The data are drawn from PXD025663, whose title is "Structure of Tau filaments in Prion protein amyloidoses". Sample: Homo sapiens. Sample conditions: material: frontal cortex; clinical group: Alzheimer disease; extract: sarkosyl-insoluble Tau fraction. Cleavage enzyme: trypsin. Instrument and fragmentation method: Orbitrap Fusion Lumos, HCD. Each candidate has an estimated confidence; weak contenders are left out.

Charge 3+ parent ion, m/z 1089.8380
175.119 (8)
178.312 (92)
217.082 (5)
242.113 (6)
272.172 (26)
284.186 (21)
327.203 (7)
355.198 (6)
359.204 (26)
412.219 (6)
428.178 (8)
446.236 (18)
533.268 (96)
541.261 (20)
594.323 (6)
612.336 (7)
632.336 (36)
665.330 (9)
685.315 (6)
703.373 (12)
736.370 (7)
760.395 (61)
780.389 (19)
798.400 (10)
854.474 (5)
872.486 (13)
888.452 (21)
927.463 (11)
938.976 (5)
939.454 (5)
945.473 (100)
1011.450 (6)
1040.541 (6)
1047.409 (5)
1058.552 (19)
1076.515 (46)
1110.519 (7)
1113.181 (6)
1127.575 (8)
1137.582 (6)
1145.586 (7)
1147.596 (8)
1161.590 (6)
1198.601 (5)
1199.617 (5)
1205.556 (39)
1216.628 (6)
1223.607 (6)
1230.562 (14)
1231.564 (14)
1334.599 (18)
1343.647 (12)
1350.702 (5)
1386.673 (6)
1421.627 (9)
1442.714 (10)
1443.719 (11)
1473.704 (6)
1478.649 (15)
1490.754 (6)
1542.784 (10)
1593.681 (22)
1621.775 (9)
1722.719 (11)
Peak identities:
y1 175.119
y2 272.172
y3 359.204
y4 446.236
y5 533.268
y6 632.336
y7 703.373
y8 760.395
y9 888.452
y11 1076.515
y12 1205.556
y13 1334.599
y14 1421.627
y15 1478.649
y16 1593.681
y17 1722.719
b5 428.178
b6 541.261
b8 685.315
b9 798.400
b10 945.473
b11 1058.552
b12 1145.586
b13 1216.628
b9-H2O 780.389
b10-H2O 927.463
b11-H2O 1040.541
b12-H2O 1127.575
b13-H2O 1198.601
internal-SE 217.082
internal-PSG 242.113
internal-PSGI 355.198
internal-PSGIG 412.219
Candidate peptides:
  DAPSGIGSIFLSASELEDGSEEMGQGAVSSSPR	99%
Chemical formula: C135H215N37O55S | Calculated mass: 3266.4885 Da | Mass error: +1.1 ppm | Bonds covered: 24 of 32 | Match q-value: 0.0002 | Source protein: Interferon-induced protein with tetratricopeptide repeats 3 (IFIT3, O14879) | Protein positions: 448-480 | Neutral mass: 3266.492 Da | Residues the ladder does not order: D1-G5, G7-S8, S14-L16, M23-G24